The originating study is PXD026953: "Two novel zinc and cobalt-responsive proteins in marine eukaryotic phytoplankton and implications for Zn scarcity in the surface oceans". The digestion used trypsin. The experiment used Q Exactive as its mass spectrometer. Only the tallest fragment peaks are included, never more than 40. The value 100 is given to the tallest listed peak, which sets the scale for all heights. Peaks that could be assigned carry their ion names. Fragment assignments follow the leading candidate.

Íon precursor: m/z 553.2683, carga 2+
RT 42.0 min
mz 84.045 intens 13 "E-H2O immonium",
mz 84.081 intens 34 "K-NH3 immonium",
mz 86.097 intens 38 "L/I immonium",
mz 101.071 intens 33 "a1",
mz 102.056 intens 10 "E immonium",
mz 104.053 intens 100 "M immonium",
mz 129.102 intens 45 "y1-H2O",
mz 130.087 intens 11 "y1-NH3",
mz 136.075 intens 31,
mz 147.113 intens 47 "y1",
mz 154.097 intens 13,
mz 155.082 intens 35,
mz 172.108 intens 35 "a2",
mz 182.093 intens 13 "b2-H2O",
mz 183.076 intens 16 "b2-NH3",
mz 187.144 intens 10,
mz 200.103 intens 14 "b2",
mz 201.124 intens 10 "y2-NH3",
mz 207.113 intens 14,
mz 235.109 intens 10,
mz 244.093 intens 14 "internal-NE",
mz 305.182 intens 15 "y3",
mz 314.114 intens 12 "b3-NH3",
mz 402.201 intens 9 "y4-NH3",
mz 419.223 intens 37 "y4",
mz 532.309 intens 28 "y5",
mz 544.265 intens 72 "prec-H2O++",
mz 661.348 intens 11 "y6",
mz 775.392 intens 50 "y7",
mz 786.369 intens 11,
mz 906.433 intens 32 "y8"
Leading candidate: QAMNEINSAK
Posterior probability: 0.99
PTMs: none; Elemental formula: C44H76N14O17S; Calculated mass: 1104.5234 Da; Explained intensity: 85%; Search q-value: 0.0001; Precursor neutral mass: 1104.522 Da; Order taken from the database: Q1-A2, S8-A9